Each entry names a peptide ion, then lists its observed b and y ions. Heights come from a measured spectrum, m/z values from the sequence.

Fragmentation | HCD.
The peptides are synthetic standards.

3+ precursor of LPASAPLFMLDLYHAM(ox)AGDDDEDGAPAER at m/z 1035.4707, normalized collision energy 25
175.119/66 y1, 211.144/274 b2, 282.181/229 b3, 304.162/10 y2, 369.213/166 b4, 440.250/764 b5, 472.251/179 y4, 537.303/32 b6,
543.289/14 y5, 600.310/285 y6, 650.387/61 b7, 715.337/36 y7, 768.299/18 y15 2+, 785.410/67 b14 2+, 797.456/39 b8, 820.929/59 b15 2+,
836.829/116 y16 2+, 844.380/74 y8, 894.447/54 b16 2+, 918.360/42 y17 2+, 928.496/43 b9, 929.965/54 b17 2+, 959.406/71 y9, 974.903/102 y18 2+,
1015.989/25 b19 2+, 1032.416/62 y19 2+, 1073.503/23 b20 2+, 1074.433/70 y10, 1088.958/55 y20 2+, 1131.016/19 b21 2+, 1154.478/104 y21 2+, 1156.607/52 b11,
1189.460/17 y11, 1228.012/121 y22 2+, 1246.482/70 y12, 1253.051/51 b23 2+, 1284.554/45 y23 2+, 1317.519/80 y13, 1333.081/999 y24 2+, 1368.599/112 y25 2+,
1412.115/134 y26 2+, 1432.755/18 b13, 1447.634/182 y27 2+, 1464.554/47 y14, 1496.160/23 y28 2+, 1535.591/57 y15, 1672.650/20 y16

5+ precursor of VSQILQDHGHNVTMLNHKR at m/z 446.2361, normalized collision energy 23
175.119/72 y1, 187.108/187 b2, 220.640/7 y3 2+, 277.662/11 y4 2+, 303.214/16 y2, 315.166/27 b3, 334.204/12 y5 2+, 371.538/11 y9 3+,
399.724/43 y6 2+, 410.539/13 b11 3+, 428.250/14 b4, 436.231/53 y11 3+, 440.273/14 y3, 450.248/223 y7 2+, 481.918/115 y12 3+, 499.782/14 y8 2+,
520.260/176 y13 3+, 520.924/61 b14 3+, 554.316/59 y4, 556.803/47 y9 2+, 558.283/66 b10 2+, 562.946/269 y14 3+, 600.641/879 y15 3+, 615.305/29 b11 2+,
638.336/999 y16 3+, 653.844/64 y11 2+, 667.400/47 y5, 779.886/45 y13 2+, 780.883/15 b14 2+, 798.440/37 y6, 843.916/51 y14 2+, 899.488/66 y7

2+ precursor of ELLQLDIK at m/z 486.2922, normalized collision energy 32
147.113/437 y1, 243.134/317 b2, 260.197/999 y2, 308.687/22 y5 2+, 356.218/22 b3, 365.229/84 y6 2+, 375.224/400 y3, 421.771/7 y7 2+,
484.277/11 b4, 488.308/775 y4, 597.361/2 b5, 616.366/661 y5, 729.451/749 y6, 842.535/38 y7

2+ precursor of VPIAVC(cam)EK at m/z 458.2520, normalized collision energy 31
147.113/34 y1, 197.128/127 b2, 276.155/49 y2, 310.213/14 b3, 360.191/9 y6 2+, 381.250/48 b4, 408.718/786 y7 2+, 436.186/246 y3,
480.318/4 b5, 535.254/178 y4, 606.292/999 y5, 640.349/1 b6, 719.376/523 y6, 769.391/2 b7, 816.428/215 y7

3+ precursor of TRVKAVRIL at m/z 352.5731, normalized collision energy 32
132.102/58 y1, 243.163/18 b4 2+, 245.186/44 y2, 258.156/644 b2, 278.682/155 b5 2+, 286.200/6 y5 2+, 328.216/38 b6 2+, 350.247/17 y6 2+,
357.224/160 b3, 401.287/357 y3, 406.267/149 b7 2+, 462.809/9 b8 2+, 477.832/59 y8 2+, 485.319/264 b4, 500.355/706 y4, 556.357/48 b5,
571.393/999 y5, 655.425/19 b6, 699.488/61 y6, 798.556/10 y7

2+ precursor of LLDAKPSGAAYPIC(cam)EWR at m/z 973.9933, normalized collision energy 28
175.119/39 y1, 227.175/83 b2, 342.202/301 b3, 361.198/60 y2, 413.239/154 b4, 541.334/56 b5, 638.387/18 b6, 650.271/13 y4,
703.830/52 y12 2+, 725.419/14 b7, 767.877/101 y13 2+, 803.396/86 y14 2+, 860.408/129 y6, 860.909/42 y15 2+, 1023.472/55 y7, 1087.578/40 b11,
1094.509/57 y8, 1165.546/26 y9, 1222.567/40 y10, 1309.599/49 y11, 1406.652/999 y12, 1534.747/31 y13

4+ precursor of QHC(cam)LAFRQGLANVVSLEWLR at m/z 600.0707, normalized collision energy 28
175.119/105 y1, 266.125/38 b2, 288.203/54 y2, 358.708/19 y5 2+, 402.224/11 y6 2+, 466.235/21 b12 3+, 474.282/194 y3, 499.258/20 b13 3+,
549.767/64 b9 2+, 561.291/16 b15 3+, 603.325/335 y4, 606.309/97 b10 2+, 641.827/148 b11 2+, 698.849/632 b12 2+, 716.409/208 y5, 748.383/350 b13 2+,
797.917/19 b14 2+, 803.441/999 y6, 841.433/53 b15 2+, 902.509/193 y7

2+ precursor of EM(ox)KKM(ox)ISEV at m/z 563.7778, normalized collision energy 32
118.086/641 y1, 247.129/321 y2, 277.085/283 b2, 334.161/620 y3, 397.201/107 b6 2+, 425.739/90 y7 2+, 440.717/218 b7 2+, 447.245/97 y4,
499.256/381 y8 2+, 505.238/999 b8 2+, 533.275/148 b4, 680.311/195 b5, 722.375/462 y6, 793.395/316 b6, 850.470/557 y7, 880.427/166 b7,
1009.469/185 b8

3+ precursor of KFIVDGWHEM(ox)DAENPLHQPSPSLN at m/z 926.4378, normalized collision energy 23
133.061/384 y1, 246.145/265 y2, 276.171/169 b2, 389.255/163 b3, 430.230/999 y4, 488.323/104 b4, 492.259/40 b8 2+, 517.262/59 y5,
545.288/126 y10 2+, 556.780/86 b9 2+, 602.309/52 y11 2+, 603.350/277 b5, 614.314/486 y6, 630.298/80 b10 2+, 687.811/225 b11 2+, 723.330/230 b12 2+,
742.373/153 y7, 787.851/409 b13 2+, 833.380/92 y15 2+, 844.872/679 b14 2+, 846.451/66 b7, 879.432/144 y8, 893.399/95 b15 2+, 949.941/153 b16 2+,
966.431/73 y17 2+, 983.510/79 b8, 1018.470/310 b17 2+, 1082.500/671 b18 2+, 1087.982/179 y19 2+, 1089.569/275 y10, 1131.026/41 b19 2+, 1145.495/78 y20 2+,
1174.542/414 b20 2+, 1195.029/106 y21 2+, 1203.612/101 y11, 1251.571/164 y22 2+, 1266.584/212 b22 2+, 1323.126/191 b23 2+, 1325.106/165 y23 2+, 1332.654/34 y12

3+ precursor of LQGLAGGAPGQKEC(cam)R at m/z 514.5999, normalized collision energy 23
175.119/3 y1, 242.150/208 b2, 299.171/61 b3, 335.150/18 y2, 412.255/26 b4, 437.714/51 y7 2+, 464.192/6 y3, 473.232/10 y8 2+,
483.293/12 b5, 501.743/24 y9 2+, 530.254/186 y10 2+, 565.772/297 y11 2+, 592.287/6 y4, 622.314/63 y12 2+, 650.825/999 y13 2+, 668.373/1 b8,
714.854/48 y14 2+, 720.346/5 y5, 777.367/4 y6, 874.420/45 y7, 945.457/1 y8, 1002.479/2 y9, 1059.500/5 y10, 1130.537/2 y11

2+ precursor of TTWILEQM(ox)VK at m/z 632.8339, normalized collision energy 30
147.113/108 y1, 203.103/194 b2, 246.181/23 y2, 382.205/9 y6 2+, 389.182/256 b3, 393.217/89 y3, 502.266/83 b4, 521.275/135 y4,
531.786/76 y8 2+, 615.350/24 b5, 650.318/426 y5, 763.402/999 y6, 876.486/455 y7, 1019.487/10 b8, 1062.565/261 y8